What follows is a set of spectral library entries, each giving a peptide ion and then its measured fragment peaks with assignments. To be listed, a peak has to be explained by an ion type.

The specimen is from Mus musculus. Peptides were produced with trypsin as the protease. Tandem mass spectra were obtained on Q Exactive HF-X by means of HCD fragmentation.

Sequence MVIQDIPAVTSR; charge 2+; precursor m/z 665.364
<peaks>
moz: 101.071, I: 33, label: Q immonium
moz: 203.121, I: 63, label: a2
moz: 231.116, I: 76, label: b2
moz: 242.150, I: 26, label: internal IQ
moz: 244.093, I: 10, label: internal QD
moz: 344.199, I: 9, label: b3
moz: 357.177, I: 37, label: internal IQD
moz: 363.198, I: 7, label: y3
moz: 484.759, I: 3, label: y9-H2O^2+
moz: 533.303, I: 3, label: y5
moz: 587.282, I: 9, label: b5
moz: 613.333, I: 3, label: y6-NH3
moz: 630.357, I: 100, label: y6
moz: 743.442, I: 32, label: y7
moz: 858.467, I: 44, label: y8
moz: 969.500, I: 11, label: y9-NH3
moz: 986.526, I: 39, label: y9
moz: 1099.614, I: 22, label: y10
</peaks>
Est. probability: 99%

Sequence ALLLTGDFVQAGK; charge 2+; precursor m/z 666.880
<peaks>
moz: 120.081, I: 100, label: F immonium
moz: 129.103, I: 50, label: y1-H2O
moz: 157.134, I: 30, label: a2
moz: 185.129, I: 51, label: b2
moz: 298.213, I: 31, label: b3
moz: 403.232, I: 11, label: y4
moz: 502.303, I: 6, label: y5
moz: 566.308, I: 6, label: y11-NH3^2+
moz: 803.400, I: 10, label: y8-H2O
moz: 821.416, I: 15, label: y8
moz: 922.464, I: 25, label: y9
moz: 1035.549, I: 12, label: y10
moz: 1148.631, I: 4, label: y11
</peaks>
Est. probability: 99%

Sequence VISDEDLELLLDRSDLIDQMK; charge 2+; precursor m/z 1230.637
<peaks>
moz: 173.129, I: 14, label: internal IS-CO
moz: 185.165, I: 49, label: a2
moz: 201.123, I: 19, label: internal IS
moz: 213.159, I: 32, label: b2
moz: 244.093, I: 19, label: internal DQ
moz: 278.153, I: 51, label: y2
moz: 332.109, I: 12, label: internal SDE
moz: 357.176, I: 9, label: internal IDQ
moz: 388.200, I: 38, label: y3-H2O
moz: 389.184, I: 48, label: y3-NH3
moz: 406.212, I: 81, label: y3
moz: 445.189, I: 8, label: internal ISDE
moz: 447.135, I: 22, label: internal SDED
moz: 504.211, I: 10, label: y4-NH3
moz: 521.238, I: 100, label: y4
moz: 634.323, I: 28, label: y5
moz: 659.286, I: 37, label: b6
moz: 747.406, I: 52, label: y6
moz: 772.368, I: 18, label: b7
moz: 857.427, I: 10, label: b15^2+
moz: 862.425, I: 11, label: y7
moz: 883.408, I: 10, label: b8-H2O
moz: 901.480, I: 49, label: y15^2+
moz: 959.000, I: 13, label: y16^2+
moz: 959.501, I: 18, label: y16^2+ 13C
moz: 1014.500, I: 39, label: b9
moz: 1023.522, I: 45, label: y17^2+
moz: 1105.564, I: 56, label: y9
moz: 1124.556, I: 53, label: y19^2+
moz: 1127.563, I: 22, label: b10
moz: 1221.620, I: 50, label: precursor-H2O^2+
moz: 1333.689, I: 41, label: y11
moz: 1428.723, I: 12, label: y12-H2O
moz: 1446.763, I: 40, label: y12
moz: 1511.777, I: 15, label: b13
moz: 1542.796, I: 10, label: y13-NH3
moz: 1559.843, I: 34, label: y13
moz: 1670.848, I: 8, label: y14-H2O
moz: 1688.871, I: 23, label: y14
moz: 1713.859, I: 46, label: b15
moz: 1801.977, I: 17, label: y15
moz: 1826.931, I: 27, label: b16
moz: 1916.966, I: 14, label: y16
moz: 1940.000, I: 45, label: b17
moz: 2055.054, I: 70, label: b18
moz: 2183.107, I: 19, label: b19
moz: 2248.084, I: 8, label: y19
</peaks>
Est. probability: 90%